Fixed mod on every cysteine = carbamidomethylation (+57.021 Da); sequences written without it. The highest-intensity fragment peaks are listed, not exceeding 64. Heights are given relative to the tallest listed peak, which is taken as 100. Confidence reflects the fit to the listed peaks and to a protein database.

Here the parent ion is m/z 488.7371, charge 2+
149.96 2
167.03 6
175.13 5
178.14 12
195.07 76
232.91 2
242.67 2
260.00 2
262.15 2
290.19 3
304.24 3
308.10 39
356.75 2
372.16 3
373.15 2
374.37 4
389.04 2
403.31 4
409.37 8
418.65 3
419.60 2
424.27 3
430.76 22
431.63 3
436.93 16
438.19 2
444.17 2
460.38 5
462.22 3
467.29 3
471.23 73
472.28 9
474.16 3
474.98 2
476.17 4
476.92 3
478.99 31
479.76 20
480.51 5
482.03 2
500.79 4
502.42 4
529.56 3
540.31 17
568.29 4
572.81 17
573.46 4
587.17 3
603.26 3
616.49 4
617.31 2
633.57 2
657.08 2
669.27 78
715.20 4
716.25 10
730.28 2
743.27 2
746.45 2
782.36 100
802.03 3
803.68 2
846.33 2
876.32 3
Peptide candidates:
1) GHIEMFSR - 0.99
Molecular formula: C42H65N13O12S; Calculated mass: 975.4596 Da; Precursor mass error: +0.0 ppm; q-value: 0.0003; Protein match: succinate dehydrogenase (Amuc_0985, B2UQS9); Location: 189-196
Assigned peaks: {"a2": 167.03, "y1": 175.13, "b2": 195.07, "y2": 262.15, "b3-H2O": 290.19, "b3": 308.10, "y3": 409.37, "y4": 540.31, "b5": 568.29, "y5": 669.27, "b6": 715.20, "y6": 782.36}

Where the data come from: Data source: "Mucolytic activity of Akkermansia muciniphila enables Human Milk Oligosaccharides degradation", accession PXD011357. The sample is from Akkermansia muciniphila ATCC BAA-835. Cell pellets lysed in SDS/DTT buffer by sonication; 40 µg protein run on a Bis-Tris gel, each lane cut into 3 slices, in-gel trypsin digestion; nLC-MS/MS on LTQ-Orbitrap XL, MaxQuant label-free quantification. Experimental condition: strain: Muc T (ATCC BAA-835); material: cells; genotype: wild type; medium: basal medium with 0.5% purified mucin; time: 15 h. The digest was prepared with trypsin. Fragmented using CID. Fragment m/z values are accurate only to about 0.5.